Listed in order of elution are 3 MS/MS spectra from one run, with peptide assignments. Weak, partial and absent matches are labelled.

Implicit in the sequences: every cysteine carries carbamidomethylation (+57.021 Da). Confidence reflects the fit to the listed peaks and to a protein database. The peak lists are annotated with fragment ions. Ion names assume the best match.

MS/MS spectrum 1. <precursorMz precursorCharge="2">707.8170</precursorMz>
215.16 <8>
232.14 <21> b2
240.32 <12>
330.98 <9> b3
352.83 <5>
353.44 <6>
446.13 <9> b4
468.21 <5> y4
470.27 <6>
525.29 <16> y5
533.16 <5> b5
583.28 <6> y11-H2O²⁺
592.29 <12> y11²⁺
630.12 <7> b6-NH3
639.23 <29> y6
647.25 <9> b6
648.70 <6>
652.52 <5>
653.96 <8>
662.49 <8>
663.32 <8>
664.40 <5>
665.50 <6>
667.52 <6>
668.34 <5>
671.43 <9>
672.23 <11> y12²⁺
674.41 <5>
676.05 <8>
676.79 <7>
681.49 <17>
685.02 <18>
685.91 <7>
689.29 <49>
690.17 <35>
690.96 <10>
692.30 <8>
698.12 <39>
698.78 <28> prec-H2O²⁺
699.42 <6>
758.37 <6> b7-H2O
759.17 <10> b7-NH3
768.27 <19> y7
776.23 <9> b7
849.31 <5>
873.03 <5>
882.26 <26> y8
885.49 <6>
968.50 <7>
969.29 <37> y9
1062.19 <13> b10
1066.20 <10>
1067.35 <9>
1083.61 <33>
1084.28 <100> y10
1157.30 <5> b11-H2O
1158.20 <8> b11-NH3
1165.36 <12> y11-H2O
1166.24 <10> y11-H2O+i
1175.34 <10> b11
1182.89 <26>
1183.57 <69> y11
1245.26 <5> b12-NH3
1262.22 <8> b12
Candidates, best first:
1. ACVDSNENGDLSK[+6.0201] (prob. 99%)
Elemental formula: C48[13C]6H89N17O25S
Theoretical neutral mass: 1413.6138 Da
Cleavages seen: 12 of 12
Precursor neutral mass: 1413.619 Da
Order not shown by the fragments: none

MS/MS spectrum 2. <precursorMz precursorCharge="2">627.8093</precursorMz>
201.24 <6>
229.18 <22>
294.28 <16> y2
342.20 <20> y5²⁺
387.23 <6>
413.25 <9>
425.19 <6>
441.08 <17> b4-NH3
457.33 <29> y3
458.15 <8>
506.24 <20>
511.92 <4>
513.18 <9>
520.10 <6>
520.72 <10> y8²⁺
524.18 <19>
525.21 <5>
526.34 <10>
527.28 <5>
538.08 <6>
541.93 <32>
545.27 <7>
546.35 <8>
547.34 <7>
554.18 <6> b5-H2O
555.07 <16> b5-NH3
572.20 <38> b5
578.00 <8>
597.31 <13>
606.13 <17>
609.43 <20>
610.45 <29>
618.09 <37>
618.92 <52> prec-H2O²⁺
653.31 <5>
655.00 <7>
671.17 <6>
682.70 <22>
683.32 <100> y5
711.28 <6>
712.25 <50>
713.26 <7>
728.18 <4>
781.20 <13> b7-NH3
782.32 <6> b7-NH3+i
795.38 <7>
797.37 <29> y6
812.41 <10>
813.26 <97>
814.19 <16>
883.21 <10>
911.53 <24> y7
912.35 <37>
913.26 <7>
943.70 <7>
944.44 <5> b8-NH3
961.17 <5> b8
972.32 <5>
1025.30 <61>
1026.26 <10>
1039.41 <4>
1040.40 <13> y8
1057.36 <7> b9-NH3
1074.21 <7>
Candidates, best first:
1. VDENNPEYLR[+6.0201] (prob. 99%)
Elemental formula: C47[13C]6H81N15O20
Theoretical neutral mass: 1253.5984 Da
Cleavages seen: 6 of 9
Precursor neutral mass: 1253.604 Da
Order not shown by the fragments: V1-D2, P6-E7, L9-R10

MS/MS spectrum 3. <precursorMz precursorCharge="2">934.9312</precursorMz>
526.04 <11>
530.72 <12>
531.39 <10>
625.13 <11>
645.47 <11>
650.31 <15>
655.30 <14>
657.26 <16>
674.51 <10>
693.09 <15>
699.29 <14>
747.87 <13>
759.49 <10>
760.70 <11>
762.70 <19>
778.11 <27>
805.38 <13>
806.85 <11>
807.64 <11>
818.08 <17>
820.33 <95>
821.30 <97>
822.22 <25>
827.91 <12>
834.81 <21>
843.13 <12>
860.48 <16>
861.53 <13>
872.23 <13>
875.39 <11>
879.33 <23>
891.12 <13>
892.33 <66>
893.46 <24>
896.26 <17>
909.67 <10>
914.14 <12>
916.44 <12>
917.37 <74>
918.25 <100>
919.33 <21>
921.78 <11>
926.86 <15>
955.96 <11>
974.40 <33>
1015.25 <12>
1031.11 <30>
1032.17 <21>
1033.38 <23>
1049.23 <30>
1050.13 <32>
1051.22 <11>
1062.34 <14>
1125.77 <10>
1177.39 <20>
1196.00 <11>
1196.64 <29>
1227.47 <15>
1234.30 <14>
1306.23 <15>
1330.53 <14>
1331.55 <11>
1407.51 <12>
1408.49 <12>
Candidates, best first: not identified
Precursor neutral mass: 1867.848 Da

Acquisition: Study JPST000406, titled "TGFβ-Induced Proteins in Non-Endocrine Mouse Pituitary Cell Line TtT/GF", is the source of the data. Species of origin: Mus musculus. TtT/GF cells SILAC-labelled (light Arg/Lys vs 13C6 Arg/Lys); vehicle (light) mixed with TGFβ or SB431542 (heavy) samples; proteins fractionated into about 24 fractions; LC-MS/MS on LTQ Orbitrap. Sample details: strain: TtT/GF; material: cultured cells; silac mix: vehicle (light) and SB431542 TGFβ receptor I inhibitor (heavy); fraction: fraction 1. The peptides result from digestion with trypsin. The peptides were measured on LTQ Orbitrap. Fragment masses are of low resolution, good to about 0.5 m/z.